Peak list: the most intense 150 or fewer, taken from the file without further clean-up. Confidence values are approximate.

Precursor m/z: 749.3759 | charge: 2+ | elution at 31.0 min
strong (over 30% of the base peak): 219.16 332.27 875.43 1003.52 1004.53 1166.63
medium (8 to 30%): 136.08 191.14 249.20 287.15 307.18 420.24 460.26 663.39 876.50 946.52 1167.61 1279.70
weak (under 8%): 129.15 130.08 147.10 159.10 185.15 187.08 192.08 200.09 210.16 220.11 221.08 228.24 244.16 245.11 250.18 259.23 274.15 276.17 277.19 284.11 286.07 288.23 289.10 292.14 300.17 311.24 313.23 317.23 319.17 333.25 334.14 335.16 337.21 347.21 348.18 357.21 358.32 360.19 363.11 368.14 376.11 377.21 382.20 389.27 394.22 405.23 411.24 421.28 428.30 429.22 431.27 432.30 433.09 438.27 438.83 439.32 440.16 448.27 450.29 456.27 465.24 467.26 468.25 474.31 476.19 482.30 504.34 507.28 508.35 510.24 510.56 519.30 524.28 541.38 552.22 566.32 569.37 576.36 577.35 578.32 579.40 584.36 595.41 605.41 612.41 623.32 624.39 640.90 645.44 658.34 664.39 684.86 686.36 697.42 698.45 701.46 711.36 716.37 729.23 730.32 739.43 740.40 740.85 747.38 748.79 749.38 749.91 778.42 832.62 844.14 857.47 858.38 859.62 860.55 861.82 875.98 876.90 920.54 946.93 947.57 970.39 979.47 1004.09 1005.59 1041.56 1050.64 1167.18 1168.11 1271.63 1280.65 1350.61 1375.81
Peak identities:
147.10  y1
307.18  y2
420.24  y3
576.36  y5
663.39  y6
778.42  y7
875.43  y8
438.27  y8^2+
946.52  y9
1003.52  y10
1166.63  y11
1279.70  y12
219.16  b2
332.27  b3
552.22  b5
623.32  b6
129.15  y1-H2O
289.10  y2-H2O
857.47  y8-H2O
191.14  a2
467.26  a4
524.28  a5
595.41  a6
740.40  parent-H2O^2+
136.08  immonium Y
421.28  y3 isotope
624.39  b6 isotope
664.39  y6 isotope
858.38  y8-H2O isotope
1280.65  y12 isotope
Best match: FALYGAPDSGVLC(cam)K, 0.99
Mods: carbamidomethylation on C13; Chemical formula: C68H104N16O20S; Theoretical neutral mass: 1496.7334 Da; Bonds covered: 11 of 13; Organism: Nitrosopumilus maritimus

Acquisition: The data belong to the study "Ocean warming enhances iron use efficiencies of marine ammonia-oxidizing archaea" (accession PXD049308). The sample material stems from Nitrosopumilus maritimus SCM1. Experimental condition: strain: SCM1; material: whole cells; medium: trace metal clean medium with 1 mM ammonia. The sample was digested using trypsin. The peptides were measured on Orbitrap Fusion. Fragment tolerance: 0.5 m/z.